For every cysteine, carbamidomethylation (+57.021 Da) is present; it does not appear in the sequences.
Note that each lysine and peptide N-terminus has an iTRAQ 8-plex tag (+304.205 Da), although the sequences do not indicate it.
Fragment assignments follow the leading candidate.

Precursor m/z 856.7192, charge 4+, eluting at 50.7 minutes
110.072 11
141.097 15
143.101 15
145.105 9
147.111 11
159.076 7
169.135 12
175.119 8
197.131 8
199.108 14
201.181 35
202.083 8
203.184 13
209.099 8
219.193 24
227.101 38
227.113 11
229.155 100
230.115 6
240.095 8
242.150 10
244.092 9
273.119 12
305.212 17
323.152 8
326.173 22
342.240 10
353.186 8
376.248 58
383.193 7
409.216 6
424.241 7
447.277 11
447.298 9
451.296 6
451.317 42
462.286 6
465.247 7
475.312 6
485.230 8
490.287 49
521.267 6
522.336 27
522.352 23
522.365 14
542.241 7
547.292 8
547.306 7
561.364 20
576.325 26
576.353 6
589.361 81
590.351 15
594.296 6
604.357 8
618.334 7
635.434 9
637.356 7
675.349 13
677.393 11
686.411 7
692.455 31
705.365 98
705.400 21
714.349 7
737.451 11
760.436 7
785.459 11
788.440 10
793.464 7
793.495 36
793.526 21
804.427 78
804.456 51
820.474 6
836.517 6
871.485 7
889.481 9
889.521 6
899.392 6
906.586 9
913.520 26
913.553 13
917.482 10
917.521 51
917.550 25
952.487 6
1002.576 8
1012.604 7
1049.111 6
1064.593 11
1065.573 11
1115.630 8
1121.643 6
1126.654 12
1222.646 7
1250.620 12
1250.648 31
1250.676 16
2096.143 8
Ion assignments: y1 at 451.317 | y2 at 522.352 | y3 at 635.434 | y4 at 692.455 | y5 at 793.495 | y6 at 906.586 | b1 at 376.248 | b2 at 447.277 | b3 at 576.325 | b4 at 705.365 | b5 at 804.427 | b6 at 917.521 | b7 at 1064.593 | b9 at 1250.648 | a6 at 889.521 | a9 at 1222.646 | int. GLA at 242.150 | int. AGD at 244.092 | int. DLQQ at 485.230 | intact tag at 305.212
Suggested sequence: AAEEVIFGEPEVTTGAAGDLQQITGLAK - strong
Mods: only the fixed ones
Calculated monoisotopic mass: 3422.8394 Da
Precursor error: +2.4 ppm
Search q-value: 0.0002
Neutral mass: 3422.848 Da

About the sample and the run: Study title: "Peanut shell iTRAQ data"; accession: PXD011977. Organism: Arachis hypogaea. Conditions of this sample: run type: fraction series; material: shell; extract: high-pH reversed-phase peptide fraction; itraq channels: mixed treatment conditions. Digestion of the proteins employed trypsin. Tandem mass spectra were obtained on TripleTOF 5600.